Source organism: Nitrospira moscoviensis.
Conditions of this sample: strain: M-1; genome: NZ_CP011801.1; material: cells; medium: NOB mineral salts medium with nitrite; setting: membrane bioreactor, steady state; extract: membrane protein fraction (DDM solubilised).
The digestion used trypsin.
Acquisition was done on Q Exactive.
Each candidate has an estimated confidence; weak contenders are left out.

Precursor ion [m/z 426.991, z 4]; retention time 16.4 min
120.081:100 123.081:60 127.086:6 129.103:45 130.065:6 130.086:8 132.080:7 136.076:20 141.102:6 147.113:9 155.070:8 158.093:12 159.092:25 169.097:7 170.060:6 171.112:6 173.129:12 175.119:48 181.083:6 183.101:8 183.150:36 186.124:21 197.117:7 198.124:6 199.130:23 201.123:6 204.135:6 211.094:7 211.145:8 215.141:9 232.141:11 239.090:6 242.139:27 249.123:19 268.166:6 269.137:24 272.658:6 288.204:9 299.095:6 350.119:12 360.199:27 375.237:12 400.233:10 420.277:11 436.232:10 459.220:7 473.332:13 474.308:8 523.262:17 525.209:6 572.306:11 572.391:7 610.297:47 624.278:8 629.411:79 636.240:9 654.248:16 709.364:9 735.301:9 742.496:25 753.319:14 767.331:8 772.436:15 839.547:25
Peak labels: 158.093 = y1-NH3; 175.119 = y1; 215.141 = a2; 268.166 = int PIG; 288.204 = y2; 420.277 = y7++; 572.391 = y4; 629.411 = y5; 742.496 = y6; 767.331 = b7; 839.547 = y7
Likeliest peptide: IEGHTDNVPIGVK[Carbamidomethyl]LR
Confidence in the match: 75%
Precursor neutral mass: 1703.935 Da